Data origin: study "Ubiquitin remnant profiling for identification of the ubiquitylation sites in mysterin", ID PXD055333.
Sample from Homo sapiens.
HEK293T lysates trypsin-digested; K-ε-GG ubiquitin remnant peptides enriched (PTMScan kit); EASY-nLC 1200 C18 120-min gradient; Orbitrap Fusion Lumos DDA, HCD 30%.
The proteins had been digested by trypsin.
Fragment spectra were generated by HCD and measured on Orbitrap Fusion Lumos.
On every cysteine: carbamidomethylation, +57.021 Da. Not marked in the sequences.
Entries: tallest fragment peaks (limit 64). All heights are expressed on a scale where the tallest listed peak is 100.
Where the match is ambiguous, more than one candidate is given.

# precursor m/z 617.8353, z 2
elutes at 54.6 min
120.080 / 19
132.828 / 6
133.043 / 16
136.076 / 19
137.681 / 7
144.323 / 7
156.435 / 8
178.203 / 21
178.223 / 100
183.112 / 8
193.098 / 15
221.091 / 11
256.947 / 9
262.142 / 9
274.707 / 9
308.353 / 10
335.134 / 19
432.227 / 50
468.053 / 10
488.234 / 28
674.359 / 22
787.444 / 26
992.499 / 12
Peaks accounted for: 136.076 (immonium Y); 193.098 (a2+); 221.091 (b2+); 335.134 (b3+); 432.227 (y4+); 674.359 (y5+); 787.444 (y6+)
Sequences that fit:
1. GYNLLK[+114.0429]PMGK (99%)
Modified residues: a diglycine remnant of ubiquitin on K6 | Elemental formula: C55H91N15O15S | Monoisotopic mass: 1233.6540 Da | Mass error: +1.7 ppm | Explained intensity: 37% | From protein: Synaptic vesicle membrane protein VAT-1 homolog (VAT1, Q99536) | Precursor neutral mass: 1233.656 Da | Order not fixed by the main ion series: G1-Y2, P7-K10